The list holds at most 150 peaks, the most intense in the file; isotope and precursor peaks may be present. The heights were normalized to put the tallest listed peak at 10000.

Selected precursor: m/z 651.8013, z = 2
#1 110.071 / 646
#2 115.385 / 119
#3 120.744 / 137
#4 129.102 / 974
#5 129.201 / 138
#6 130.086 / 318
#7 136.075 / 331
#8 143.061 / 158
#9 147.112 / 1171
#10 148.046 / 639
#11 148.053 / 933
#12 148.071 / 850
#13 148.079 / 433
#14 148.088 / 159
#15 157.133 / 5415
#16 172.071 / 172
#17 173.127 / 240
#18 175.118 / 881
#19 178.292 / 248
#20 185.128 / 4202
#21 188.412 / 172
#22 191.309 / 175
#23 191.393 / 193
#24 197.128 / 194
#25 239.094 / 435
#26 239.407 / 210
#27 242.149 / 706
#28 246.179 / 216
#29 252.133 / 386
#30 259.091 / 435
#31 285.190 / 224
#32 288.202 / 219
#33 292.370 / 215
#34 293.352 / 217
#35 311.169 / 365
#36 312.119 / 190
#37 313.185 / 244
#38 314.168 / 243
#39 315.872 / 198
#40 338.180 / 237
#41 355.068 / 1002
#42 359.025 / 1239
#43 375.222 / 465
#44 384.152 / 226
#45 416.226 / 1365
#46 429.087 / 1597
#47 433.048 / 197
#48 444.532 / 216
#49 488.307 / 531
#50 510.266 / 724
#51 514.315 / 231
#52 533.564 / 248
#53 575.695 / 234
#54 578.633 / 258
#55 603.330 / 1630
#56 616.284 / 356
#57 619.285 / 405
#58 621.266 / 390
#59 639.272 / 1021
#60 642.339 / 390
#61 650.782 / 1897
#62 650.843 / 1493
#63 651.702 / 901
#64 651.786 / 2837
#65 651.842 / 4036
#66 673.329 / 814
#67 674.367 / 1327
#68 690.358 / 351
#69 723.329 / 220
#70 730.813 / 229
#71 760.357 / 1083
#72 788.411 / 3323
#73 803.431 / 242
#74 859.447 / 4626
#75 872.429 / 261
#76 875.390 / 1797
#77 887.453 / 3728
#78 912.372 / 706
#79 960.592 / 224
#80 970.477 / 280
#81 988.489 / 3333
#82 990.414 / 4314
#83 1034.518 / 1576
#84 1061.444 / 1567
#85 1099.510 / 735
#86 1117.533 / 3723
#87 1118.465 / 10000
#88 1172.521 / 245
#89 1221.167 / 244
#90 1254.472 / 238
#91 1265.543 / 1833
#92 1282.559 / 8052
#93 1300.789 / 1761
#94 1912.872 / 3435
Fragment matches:
175.118 y_1 +R
510.266 y_4 +YTA
673.329 y_5 +Y
760.357 y_6 +S
875.390 y_7 +D
990.414 y_8 +D
1061.444 y_9 +A
1118.465 y_10 +G
616.284 y_11++ +L
185.128 b_2 +AL
242.149 b_3 +G
313.185 b_4 +A
157.133 a_2
285.190 a_4
136.075 immonium Y
Putative IDs:
* ALGADDSYYTAR | very high, 99%
Modified residues: none | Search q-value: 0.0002 | Protein: Tyrosine-protein kinase ZAP-70 (Zap70, P43404) | Protein's organism: Mus musculus | Precursor neutral mass: 1301.588 Da

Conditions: This sample is of Mus musculus origin. Sample details: material: CD4+ effector T cells; extract: Strep-Tactin affinity purification of PD-1 complexes. Proteins were subjected to digestion with trypsin. Instrument = Orbitrap Fusion Lumos. Fragment m/z values are singly charged equivalents where a charge could be assigned, and as recorded otherwise.